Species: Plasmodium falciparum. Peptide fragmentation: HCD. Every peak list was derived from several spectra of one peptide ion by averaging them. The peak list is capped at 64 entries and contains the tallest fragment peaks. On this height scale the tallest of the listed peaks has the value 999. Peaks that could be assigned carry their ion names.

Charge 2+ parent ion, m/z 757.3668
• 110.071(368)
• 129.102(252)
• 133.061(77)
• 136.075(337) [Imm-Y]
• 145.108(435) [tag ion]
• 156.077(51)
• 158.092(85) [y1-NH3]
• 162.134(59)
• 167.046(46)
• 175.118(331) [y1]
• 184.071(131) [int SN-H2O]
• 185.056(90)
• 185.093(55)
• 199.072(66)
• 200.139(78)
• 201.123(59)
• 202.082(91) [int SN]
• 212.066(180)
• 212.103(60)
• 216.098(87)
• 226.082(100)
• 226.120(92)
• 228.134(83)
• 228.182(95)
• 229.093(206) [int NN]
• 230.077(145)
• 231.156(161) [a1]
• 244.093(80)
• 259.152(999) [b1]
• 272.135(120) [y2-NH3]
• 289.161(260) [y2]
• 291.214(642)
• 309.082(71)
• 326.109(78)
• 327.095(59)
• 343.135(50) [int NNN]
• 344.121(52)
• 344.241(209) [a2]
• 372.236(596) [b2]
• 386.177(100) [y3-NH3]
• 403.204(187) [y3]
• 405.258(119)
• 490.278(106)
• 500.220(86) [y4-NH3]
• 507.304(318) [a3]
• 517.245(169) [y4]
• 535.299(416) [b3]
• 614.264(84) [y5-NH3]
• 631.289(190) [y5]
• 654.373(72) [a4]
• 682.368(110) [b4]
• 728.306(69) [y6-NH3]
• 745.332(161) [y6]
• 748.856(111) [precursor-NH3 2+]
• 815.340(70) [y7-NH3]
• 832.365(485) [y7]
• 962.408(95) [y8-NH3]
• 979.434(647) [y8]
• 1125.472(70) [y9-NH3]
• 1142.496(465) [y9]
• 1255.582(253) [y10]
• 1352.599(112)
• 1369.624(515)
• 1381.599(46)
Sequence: (+144.10)-NLYFSNNNNNR (confidence 99%)
Modifications: an iTRAQ 4-plex tag on the N-terminus | Formula: C61[13C]3H96N21[15N]O21 | Stretches of unproven order: none